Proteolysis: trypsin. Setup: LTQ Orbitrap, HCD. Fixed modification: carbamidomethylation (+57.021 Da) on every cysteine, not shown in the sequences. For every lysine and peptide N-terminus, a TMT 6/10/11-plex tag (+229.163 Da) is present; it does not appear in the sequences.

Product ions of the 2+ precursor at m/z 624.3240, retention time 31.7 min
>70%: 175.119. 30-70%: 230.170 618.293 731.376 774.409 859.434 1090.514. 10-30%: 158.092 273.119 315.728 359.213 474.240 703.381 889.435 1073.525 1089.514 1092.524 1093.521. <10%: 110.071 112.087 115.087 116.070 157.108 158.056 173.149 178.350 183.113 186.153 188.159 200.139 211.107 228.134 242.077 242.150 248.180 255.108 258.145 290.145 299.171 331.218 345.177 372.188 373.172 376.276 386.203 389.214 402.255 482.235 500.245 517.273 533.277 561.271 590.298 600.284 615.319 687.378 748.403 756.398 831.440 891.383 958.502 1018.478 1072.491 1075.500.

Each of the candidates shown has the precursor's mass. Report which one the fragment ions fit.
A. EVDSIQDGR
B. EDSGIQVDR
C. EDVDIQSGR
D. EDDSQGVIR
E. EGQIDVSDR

B, which is EDSGIQVDR. In terms of matched b and y ions, the counts are 4 for A, 15 for B, 6 for C, 6 for D and 6 for E.

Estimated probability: 0.99
Peak assignments:
| m/z | ion |
|---|---|
| 112.087 | imm R-NH3 |
| 157.108 | y1-H2O+ |
| 158.092 | y1-NH3+ |
| 175.119 | y1+ |
| 200.139 | int(QV-CO) |
| 228.134 | int(QV) |
| 230.170 | tag ion |
| 242.150 | int(IQ) |
| 258.145 | int(SGI) |
| 273.119 | y2-NH3+ |
| 290.145 | y2+ |
| 299.171 | int(GIQ) |
| 331.218 | a1+ |
| 359.213 | b1+ |
| 372.188 | y3-NH3+ |
| 373.172 | int(DSGI) |
| 386.203 | int(SGIQ) |
| 389.214 | y3+ |
| 474.240 | b2+ |
| 500.245 | y4-NH3+ |
| 517.273 | y4+ |
| 533.277 | a3+ |
| 561.271 | b3+ |
| 590.298 | a4+ |
| 600.284 | b4-H2O+ |
| 615.319 | p-H2O++ |
| 618.293 | b4+ |
| 687.378 | y6+ |
| 703.381 | a5+ |
| 731.376 | b5+ |
| 756.398 | y7-H2O+ |
| 774.409 | y7+ |
| 831.440 | a6+ |
| 859.434 | b6+ |
| 889.435 | y8+ |
| 958.502 | b7+ |
| 1073.525 | b8+ |